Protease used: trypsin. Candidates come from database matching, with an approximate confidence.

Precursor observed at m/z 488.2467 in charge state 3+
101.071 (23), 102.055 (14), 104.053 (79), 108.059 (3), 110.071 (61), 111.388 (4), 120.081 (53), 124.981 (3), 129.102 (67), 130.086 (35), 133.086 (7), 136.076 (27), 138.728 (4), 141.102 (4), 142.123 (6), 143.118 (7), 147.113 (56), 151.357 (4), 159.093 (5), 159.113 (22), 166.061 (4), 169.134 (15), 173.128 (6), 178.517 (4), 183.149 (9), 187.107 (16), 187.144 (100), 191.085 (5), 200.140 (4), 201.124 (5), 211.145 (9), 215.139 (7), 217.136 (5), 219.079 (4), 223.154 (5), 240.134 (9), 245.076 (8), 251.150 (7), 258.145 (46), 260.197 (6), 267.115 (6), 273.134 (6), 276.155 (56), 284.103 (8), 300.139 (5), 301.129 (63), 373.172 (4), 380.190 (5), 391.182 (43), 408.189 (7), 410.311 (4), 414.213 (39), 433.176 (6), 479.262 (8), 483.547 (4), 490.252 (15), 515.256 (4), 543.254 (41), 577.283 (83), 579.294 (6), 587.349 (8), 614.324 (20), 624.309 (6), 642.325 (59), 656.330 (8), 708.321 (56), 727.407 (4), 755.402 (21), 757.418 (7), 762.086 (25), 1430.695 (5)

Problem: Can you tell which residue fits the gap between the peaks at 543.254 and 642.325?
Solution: The peaks are 99.071 apart, matching valine (V) with residue mass 99.068.

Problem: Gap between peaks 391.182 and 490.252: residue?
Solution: The gap equals 99.070 and corresponds to valine (V), which has a residue mass of 99.068.

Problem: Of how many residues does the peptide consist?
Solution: Peptide length = 12 residues.

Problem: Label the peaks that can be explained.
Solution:
m/z 102.055: immonium E
m/z 104.053: immonium M
m/z 110.071: immonium H
m/z 129.102: y1-H2O
m/z 130.086: y1-NH3
m/z 136.076: immonium Y
m/z 147.113: y1
m/z 159.113: int SV-CO
m/z 187.107: int SV
m/z 191.085: int MS-CO
m/z 219.079: int MS
m/z 223.154: int HL-CO
m/z 245.076: int DE
m/z 251.150: int HL
m/z 258.145: y2-H2O
m/z 273.134: a2
m/z 276.155: y2
m/z 301.129: b2
m/z 373.172: y3-H2O
m/z 380.190: int HLE
m/z 391.182: y3
m/z 414.213: b3
m/z 433.176: int MSVD
m/z 479.262: int HLEV
m/z 490.252: y4
m/z 543.254: b4
m/z 577.283: y5
m/z 614.324: a5
m/z 624.309: b5-H2O
m/z 642.325: b5
m/z 708.321: y6
m/z 755.402: b6

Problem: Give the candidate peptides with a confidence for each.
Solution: YHLEVLMSVDEK (very high)

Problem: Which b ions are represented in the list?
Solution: b2, b3, b4, b5 and b6.